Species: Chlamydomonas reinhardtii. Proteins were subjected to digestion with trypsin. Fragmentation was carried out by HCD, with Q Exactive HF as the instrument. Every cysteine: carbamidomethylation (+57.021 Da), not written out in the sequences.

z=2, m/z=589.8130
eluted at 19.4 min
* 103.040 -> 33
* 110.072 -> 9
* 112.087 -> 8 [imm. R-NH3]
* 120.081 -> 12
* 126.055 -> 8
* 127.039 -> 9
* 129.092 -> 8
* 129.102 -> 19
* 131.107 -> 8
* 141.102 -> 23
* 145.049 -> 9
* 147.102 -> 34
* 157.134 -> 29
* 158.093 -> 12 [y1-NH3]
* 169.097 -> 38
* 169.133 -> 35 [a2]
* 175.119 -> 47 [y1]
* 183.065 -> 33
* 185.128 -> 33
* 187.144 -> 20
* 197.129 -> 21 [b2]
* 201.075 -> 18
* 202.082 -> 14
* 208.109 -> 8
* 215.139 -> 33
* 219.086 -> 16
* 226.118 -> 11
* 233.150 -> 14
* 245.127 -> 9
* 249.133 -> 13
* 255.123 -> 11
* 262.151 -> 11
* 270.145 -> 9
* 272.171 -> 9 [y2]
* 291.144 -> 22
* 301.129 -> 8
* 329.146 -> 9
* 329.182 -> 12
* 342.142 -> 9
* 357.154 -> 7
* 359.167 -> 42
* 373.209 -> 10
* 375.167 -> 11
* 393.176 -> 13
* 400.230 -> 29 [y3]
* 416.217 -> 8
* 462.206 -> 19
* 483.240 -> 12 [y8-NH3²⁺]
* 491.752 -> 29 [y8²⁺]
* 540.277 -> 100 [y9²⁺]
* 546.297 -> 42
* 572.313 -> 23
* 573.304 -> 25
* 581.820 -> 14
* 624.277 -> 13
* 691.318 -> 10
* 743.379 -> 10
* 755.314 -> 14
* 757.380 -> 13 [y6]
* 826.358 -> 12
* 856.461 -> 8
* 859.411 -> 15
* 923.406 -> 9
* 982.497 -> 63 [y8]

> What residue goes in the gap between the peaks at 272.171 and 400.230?
For a gap of 128.059, the match is glutamine (Q), with residue mass 128.059.

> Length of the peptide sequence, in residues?
It has 10 residues.

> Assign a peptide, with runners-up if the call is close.
VPPQELDQPR, 0.99

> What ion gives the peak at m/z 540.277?
The peak at m/z 540.277 is the ion y9²⁺, which here means the last 9 residues (PPQELDQPR), charge 2+.

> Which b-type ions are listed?
b2.